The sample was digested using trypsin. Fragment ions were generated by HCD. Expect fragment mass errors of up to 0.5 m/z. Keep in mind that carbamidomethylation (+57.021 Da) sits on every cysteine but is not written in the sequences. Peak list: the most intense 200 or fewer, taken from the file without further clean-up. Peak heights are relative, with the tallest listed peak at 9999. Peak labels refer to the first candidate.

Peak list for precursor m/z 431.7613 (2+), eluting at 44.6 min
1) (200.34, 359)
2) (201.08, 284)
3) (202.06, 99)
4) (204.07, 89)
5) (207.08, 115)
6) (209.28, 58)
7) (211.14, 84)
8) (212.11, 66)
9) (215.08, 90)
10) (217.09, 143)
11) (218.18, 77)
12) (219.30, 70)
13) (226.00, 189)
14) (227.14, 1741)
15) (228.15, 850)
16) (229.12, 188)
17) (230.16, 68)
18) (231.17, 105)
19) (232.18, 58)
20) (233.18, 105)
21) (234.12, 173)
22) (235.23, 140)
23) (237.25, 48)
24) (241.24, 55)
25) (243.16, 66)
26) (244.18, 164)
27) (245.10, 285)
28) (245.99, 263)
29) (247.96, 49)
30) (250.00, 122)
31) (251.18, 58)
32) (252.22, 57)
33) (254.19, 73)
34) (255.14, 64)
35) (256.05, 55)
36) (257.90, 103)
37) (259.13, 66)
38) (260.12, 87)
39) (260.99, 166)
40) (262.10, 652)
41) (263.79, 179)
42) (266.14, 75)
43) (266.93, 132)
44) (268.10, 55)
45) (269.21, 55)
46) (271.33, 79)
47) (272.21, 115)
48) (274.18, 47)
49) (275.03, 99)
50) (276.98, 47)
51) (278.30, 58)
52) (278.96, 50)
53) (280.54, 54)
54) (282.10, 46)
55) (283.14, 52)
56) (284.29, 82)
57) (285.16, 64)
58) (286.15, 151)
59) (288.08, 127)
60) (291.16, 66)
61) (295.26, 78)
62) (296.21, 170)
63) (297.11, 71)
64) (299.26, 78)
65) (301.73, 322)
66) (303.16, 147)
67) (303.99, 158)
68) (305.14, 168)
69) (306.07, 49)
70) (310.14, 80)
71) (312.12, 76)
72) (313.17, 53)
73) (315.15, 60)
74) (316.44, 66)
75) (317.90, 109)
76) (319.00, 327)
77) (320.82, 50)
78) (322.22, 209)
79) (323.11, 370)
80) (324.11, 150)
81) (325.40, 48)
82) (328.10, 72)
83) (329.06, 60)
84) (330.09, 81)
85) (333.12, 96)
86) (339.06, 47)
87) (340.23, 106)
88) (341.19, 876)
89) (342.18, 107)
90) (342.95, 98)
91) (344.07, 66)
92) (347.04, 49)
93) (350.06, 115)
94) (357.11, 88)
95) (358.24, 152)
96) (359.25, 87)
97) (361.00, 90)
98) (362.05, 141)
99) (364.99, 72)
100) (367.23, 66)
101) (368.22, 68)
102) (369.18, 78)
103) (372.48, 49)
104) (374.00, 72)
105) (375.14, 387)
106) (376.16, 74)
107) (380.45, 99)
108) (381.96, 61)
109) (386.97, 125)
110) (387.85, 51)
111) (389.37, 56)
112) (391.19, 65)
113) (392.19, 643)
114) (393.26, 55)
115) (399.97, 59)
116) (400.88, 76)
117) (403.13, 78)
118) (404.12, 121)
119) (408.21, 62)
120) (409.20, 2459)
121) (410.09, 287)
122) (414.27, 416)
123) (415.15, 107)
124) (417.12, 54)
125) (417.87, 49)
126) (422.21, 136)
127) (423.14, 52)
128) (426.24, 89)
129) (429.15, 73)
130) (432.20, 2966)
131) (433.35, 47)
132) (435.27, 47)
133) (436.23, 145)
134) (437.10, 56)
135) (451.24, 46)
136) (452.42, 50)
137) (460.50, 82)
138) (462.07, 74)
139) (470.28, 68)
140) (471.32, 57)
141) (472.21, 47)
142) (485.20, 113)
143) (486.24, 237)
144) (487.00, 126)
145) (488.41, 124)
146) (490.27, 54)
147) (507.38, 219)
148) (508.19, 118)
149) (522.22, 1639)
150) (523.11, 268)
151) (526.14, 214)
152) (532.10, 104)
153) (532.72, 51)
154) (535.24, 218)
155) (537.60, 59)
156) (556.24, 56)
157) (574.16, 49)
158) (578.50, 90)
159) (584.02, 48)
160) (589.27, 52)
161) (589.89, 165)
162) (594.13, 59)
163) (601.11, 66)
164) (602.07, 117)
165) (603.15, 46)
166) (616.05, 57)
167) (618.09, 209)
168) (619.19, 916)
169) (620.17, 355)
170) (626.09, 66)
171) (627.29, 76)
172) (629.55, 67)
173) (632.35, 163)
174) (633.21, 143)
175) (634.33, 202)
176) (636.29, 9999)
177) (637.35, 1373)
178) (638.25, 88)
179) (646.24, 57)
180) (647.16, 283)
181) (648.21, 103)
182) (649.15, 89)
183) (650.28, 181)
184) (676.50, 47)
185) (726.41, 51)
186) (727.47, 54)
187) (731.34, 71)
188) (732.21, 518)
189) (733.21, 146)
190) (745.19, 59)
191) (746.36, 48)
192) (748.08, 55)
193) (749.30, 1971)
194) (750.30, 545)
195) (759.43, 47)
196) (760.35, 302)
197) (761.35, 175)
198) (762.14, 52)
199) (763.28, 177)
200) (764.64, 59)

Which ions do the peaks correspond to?
y(2) (262.10); y(3) (409.20); y(4) (522.22); y(5) (636.29); y(6) (749.30); y(6)++ (375.14); b(2) (227.14); b(3) (341.19); y(2)-NH3 (245.10); y(3)-NH3 (392.19); y(5)-NH3 (619.19); b(3)-H2O (323.11); y(3)-NH3 13C (393.26); y(3) 13C (410.09); y(4) 13C (523.11); y(5)-NH3 13C (620.17); y(5) 13C (637.35); y(6) 13C (750.30)

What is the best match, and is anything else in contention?
LLNIFSR
How sure: probable, 90%
Could also be: LLNLFSR (outside chance, 5%)